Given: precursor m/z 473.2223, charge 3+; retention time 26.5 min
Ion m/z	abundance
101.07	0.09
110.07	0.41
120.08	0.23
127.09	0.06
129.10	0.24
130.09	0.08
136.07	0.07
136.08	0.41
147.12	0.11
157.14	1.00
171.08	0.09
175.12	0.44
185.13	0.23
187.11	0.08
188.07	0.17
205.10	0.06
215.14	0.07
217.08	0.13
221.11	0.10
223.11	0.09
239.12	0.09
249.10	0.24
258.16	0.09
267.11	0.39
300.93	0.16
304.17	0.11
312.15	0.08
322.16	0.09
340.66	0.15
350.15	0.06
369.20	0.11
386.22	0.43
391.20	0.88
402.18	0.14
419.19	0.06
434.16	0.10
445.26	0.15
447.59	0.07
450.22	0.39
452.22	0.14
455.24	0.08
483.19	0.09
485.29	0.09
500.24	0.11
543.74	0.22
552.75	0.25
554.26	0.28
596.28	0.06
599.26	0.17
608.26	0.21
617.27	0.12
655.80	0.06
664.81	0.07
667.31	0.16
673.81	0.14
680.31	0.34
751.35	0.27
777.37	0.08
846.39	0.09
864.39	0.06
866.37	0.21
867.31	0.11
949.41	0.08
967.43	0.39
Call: ALEHTDAGS[-18.0106]YSER
Estimated confidence: good
Mods: dehydration on S9
Monoisotopic mass: 1416.6270 Da
Order not fixed by the main ion series: none
Interpreted peaks:
m/z 175.12: y1
m/z 304.17: y2
m/z 391.20: y3
m/z 554.26: y4
m/z 312.15: y5^2+
m/z 680.31: y6
m/z 340.66: y6^2+
m/z 751.35: y7
m/z 866.37: y8
m/z 967.43: y9
m/z 552.75: y10^2+
m/z 617.27: y11^2+
m/z 673.81: y12^2+
m/z 185.13: b2
m/z 667.31: b6
m/z 949.41: y9-H2O
m/z 543.74: y10-H2O^2+
m/z 608.26: y11-H2O^2+
m/z 664.81: y12-H2O^2+
m/z 777.37: b8-H2O
m/z 846.39: b9-H2O
m/z 157.14: a2
m/z 221.11: int(HT-H2O)
m/z 239.12: int(HT)
m/z 249.10: int(EH-H2O)
m/z 267.11: int(EH)
m/z 483.19: int(EHTD)
m/z 110.07: imm H
m/z 136.08: imm Y

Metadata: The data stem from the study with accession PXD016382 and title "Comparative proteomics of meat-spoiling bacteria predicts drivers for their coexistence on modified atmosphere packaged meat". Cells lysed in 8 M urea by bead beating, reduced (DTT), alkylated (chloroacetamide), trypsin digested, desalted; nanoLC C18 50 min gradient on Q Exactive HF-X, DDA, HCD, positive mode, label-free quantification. Experimental condition: material: bacterial cells; medium: meat simulation medium; time: exponential growth phase. The sample was digested using trypsin. Which instrument and fragmentation? Q Exactive HF-X and HCD.